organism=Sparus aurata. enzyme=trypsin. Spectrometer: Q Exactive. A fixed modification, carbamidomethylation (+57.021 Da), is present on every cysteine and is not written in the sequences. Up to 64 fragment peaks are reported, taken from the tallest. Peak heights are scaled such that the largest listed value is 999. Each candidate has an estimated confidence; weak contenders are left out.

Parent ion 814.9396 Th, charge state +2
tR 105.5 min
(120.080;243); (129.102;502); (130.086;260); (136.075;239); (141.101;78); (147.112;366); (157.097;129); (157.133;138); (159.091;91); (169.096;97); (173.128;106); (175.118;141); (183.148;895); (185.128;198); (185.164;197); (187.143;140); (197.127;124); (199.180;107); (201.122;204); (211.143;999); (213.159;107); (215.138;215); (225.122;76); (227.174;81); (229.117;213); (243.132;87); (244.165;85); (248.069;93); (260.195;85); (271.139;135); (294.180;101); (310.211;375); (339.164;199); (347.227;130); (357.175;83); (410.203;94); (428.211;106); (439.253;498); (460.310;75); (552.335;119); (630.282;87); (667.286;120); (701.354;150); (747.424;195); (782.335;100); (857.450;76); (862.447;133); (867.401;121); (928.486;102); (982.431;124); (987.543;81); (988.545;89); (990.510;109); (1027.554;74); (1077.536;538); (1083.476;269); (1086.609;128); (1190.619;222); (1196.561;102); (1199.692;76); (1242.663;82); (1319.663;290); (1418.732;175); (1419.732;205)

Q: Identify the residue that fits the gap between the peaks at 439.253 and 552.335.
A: The distance between the peaks is 113.082, which fits the residue mass of leucine or isoleucine (L/I), 113.084.

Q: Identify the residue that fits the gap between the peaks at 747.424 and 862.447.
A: The two peaks differ by 115.023; this matches aspartate (D), residue mass 115.027.

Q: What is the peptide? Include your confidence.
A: PLVEISQDGETLSIK (prob. 0.99)

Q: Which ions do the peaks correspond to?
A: 211.14 -> b2, 183.15 -> a2, 1077.54 -> y10, 129.10 -> y1-H2O, 439.25 -> b4, 310.21 -> b3, 147.11 -> y1, 1319.66 -> y12, 130.09 -> y1-NH3, 1190.62 -> y11, 215.14 -> TL internal, 229.12 -> VE internal, 1419.73 -> y13 13C, 201.12 -> IS internal, 185.16 -> LV-CO internal, 747.42 -> y7, 1418.73 -> y13, 701.35 -> y13-NH3++, 187.14 -> TL-CO internal, 862.45 -> y8, 347.23 -> y3, 197.13 -> TL-H2O internal, 552.34 -> b5, 990.51 -> y9, 213.16 -> LV internal, 173.13 -> IS-CO internal, 243.13 -> EI internal, 260.20 -> y2, 225.12 -> EI-H2O internal, 460.31 -> y4

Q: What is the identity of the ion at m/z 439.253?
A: m/z 439.253 represents b4, namely the first 4 residues (PLVE), charge 1+.

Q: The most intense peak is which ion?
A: At m/z 211.143 the ion is b2, which denotes the first 2 residues (PL), charge 1+.

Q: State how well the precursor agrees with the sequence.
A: theoretical_mz=814.9407; error=-1.4 ppm.

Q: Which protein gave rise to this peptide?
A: Cellular retinoic acid binding protein 2, a (CRABP2, A0A671WLV2), residues 78 to 92.